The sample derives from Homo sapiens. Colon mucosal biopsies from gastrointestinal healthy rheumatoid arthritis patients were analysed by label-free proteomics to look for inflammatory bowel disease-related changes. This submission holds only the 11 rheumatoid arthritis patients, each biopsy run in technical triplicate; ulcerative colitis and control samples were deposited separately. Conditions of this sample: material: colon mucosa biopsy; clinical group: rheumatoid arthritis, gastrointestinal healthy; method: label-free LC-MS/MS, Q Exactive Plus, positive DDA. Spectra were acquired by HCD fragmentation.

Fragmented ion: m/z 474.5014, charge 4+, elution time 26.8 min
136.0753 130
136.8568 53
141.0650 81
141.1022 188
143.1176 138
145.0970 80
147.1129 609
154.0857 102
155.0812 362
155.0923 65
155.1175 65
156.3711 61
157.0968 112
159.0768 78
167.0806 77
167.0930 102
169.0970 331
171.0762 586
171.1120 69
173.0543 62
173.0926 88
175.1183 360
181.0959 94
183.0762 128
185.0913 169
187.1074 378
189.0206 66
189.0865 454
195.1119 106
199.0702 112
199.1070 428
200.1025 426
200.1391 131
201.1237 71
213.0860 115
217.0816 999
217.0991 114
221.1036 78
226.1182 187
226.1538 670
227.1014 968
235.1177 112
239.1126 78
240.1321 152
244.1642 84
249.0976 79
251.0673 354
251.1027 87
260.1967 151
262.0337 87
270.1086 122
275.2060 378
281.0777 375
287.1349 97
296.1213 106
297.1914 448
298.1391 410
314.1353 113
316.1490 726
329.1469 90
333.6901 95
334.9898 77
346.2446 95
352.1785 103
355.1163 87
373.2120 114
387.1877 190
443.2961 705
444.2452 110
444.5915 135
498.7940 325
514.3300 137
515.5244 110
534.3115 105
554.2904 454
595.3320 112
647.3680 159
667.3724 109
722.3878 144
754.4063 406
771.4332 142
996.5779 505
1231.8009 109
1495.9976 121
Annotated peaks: 147.11 y1 +K | 275.21 y2 +K | 346.24 y3 +A | 443.30 y4 +P | 514.33 y5 +A | 771.43 y7 +QE | 996.58 y9 +PK | 498.79 y9(2+) | 534.31 y10(2+) +A | 647.37 y12(2+) +PE | 217.08 b2 +TD | 316.15 b3 +V | 387.19 b4 +A | 754.41 y7-NH3 | 199.07 b2-H2O | 298.14 b3-H2O | 189.09 a2 | 240.13 int(APA) | 287.13 int(AQS) | 296.12 int(SPE-H2O) | 297.19 int(APK) | 314.14 int(SPE) | 329.15 int(QEA) | 554.29 int(PKQEA)
Peptide call: TDVAQSPEAPKQEAPAKK - secure, 99%
Theoretical neutral mass: 1893.9796 Da | Mass error: -1.6 ppm | Source protein: Ribosome-binding protein 1 (RRBP1, Q9P2E9) | Neutral mass: 1893.976 Da | Residues whose order the peaks leave open: T1-D2, Q5-S6, P7-E8, P10-K11, Q12-E13